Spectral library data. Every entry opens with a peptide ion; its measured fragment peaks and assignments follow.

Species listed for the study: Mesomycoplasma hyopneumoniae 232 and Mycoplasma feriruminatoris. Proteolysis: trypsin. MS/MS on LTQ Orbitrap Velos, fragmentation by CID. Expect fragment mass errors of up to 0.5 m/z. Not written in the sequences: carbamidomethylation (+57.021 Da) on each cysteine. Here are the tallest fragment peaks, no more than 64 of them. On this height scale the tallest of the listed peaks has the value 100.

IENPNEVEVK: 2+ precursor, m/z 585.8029
215.10, 14 a2+
226.14, 3
243.16, 30 b2+
244.14, 3
246.16, 5 y2+
272.23, 1
339.22, 2
341.25, 2
357.20, 18 b3+
358.31, 2
375.25, 6 y3+
407.80, 11 y7++
431.26, 2
447.99, 4
454.22, 2
455.57, 4
456.22, 6
456.95, 3
461.36, 2
464.91, 44 y8++
474.36, 8 y4+
475.43, 2 y4+ isotope
499.48, 3
514.50, 3
520.31, 2
527.35, 2
529.61, 4
532.45, 2
537.17, 1
545.07, 1
548.97, 1
550.42, 2
553.46, 2
554.53, 3
555.41, 3
556.59, 3
558.51, 2
559.36, 2
560.44, 2
603.37, 2 y5+
612.56, 1
673.32, 2
683.49, 2
697.50, 4 b6+
698.41, 1 b6+ isotope
700.20, 2
717.47, 5 y6+
718.59, 3 y6+ isotope
796.57, 4
797.54, 2
814.51, 75 y7+
815.52, 29 y7+ isotope
818.57, 3
836.62, 2
908.51, 2 b8-NH3+
925.55, 2 b8+
928.54, 100 y8+
929.56, 34 y8+ isotope
1024.64, 2 b9+
1039.64, 2 y9-H2O+
1057.59, 7 y9+
1058.68, 3 y9+ isotope
1068.61, 10
1069.57, 4
Confidence: almost certain

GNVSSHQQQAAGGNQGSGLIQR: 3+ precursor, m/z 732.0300
303.19, 36 y2+
416.31, 57 y3+
502.44, 20
510.58, 29
511.44, 19
519.50, 44 b10++
529.42, 35 y4+
535.11, 19
538.03, 23
544.05, 33 y11++
546.16, 44
546.87, 24
554.95, 59 b11++
570.67, 18
574.98, 20
579.56, 38 y12++
583.55, 29 b12++
586.43, 100 y5+
587.44, 35 y5+ isotope
603.16, 18
615.47, 18
660.10, 35
661.06, 18
669.03, 55 b14++
670.06, 24
673.48, 66 y6+
674.51, 28 y6+ isotope
675.37, 17
679.45, 19
696.41, 31
697.57, 24
761.69, 29 b16++
767.30, 18
796.57, 36
805.14, 37 b17++
838.41, 31 b8+
858.53, 62 y8+
859.51, 26 y8+ isotope
872.63, 20
881.33, 36
881.99, 25
889.90, 31 b19++
890.66, 39
937.77, 30
938.66, 32
946.76, 65 b20++
947.59, 27
954.17, 32
962.79, 38 y19++
966.51, 40 b9+
972.65, 24 y9+
1010.82, 34 b21++
1012.62, 17
1029.63, 25 y10+
1037.58, 41 b10+
1038.56, 28 b10+ isotope
1069.63, 36
1070.61, 18
1086.65, 82 y11+
1087.63, 44 y11+ isotope
1108.58, 56 b11+
1109.57, 32 b11+ isotope
1157.71, 24 y12+
1165.61, 19 b12+
Confidence: almost certain